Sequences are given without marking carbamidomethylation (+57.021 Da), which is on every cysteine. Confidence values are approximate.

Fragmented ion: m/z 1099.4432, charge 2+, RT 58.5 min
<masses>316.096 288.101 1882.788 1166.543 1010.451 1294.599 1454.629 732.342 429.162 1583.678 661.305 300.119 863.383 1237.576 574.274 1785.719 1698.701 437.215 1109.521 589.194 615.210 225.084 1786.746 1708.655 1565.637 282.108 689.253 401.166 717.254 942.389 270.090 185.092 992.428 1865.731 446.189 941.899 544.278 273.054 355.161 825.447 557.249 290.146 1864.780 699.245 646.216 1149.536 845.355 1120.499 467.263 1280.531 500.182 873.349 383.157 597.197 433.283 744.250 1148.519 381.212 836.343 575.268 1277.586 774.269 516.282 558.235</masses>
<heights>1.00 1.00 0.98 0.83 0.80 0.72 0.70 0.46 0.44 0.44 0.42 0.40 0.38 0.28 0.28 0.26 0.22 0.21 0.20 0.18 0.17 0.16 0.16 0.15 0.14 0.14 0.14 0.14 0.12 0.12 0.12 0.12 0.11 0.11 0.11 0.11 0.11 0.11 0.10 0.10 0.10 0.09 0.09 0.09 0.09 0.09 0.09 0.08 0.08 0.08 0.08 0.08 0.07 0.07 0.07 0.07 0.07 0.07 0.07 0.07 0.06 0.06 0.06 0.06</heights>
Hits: {"[Delta:H(2)C(2)]-ECPSDECGAGVFMASHFDR": "very likely, 90%"}
Mods: an acetaldehyde adduct on the N-terminus; Matched intensity: 78%; Backbone bonds with an ion: 16 of 18; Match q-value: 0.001; Protein match: Ubiquitin-ribosomal protein eS31 fusion protein (RPS27A, P62979); Residues: 120-138; Observed mass: 2196.872 Da; Stretches of unproven order: E1-C2, D18-R19
Peak assignments:
m/z 290.15: y2+
m/z 437.22: y3+
m/z 574.27: y4+
m/z 661.31: y5+
m/z 732.34: y6+
m/z 863.38: y7+
m/z 1010.45: y8+
m/z 1109.52: y9+
m/z 1166.54: y10+
m/z 1237.58: y11+
m/z 1294.60: y12+
m/z 1454.63: y13+
m/z 1583.68: y14+
m/z 1698.70: y15+
m/z 1785.72: y16+
m/z 1882.79: y17+
m/z 941.90: y17++
m/z 316.10: b2+
m/z 500.18: b4+
m/z 615.21: b5+
m/z 744.25: b6+
m/z 557.25: y4-NH3+
m/z 1864.78: y17-H2O+
m/z 597.20: b5-H2O+
m/z 288.10: a2+
m/z 185.09: internal-PS
m/z 282.11: internal-PSD-H2O
m/z 300.12: internal-PSD
m/z 429.16: internal-PSDE
m/z 589.19: internal-PSDEC
m/z 646.22: internal-PSDECG

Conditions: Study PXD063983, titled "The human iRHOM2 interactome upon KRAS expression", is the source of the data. The sample was obtained from Homo sapiens. Recorded for this sample: material: cells (anti-HA immunoprecipitate); genotype: HA-iRhom2 wild type; treatment: GFP control; medium: DMEM high glucose with 10% FBS; extract: anti-HA pull-down, on-bead tryptic digest. The proteins were cleaved with trypsin. Instrument and fragmentation method: Q Exactive, HCD.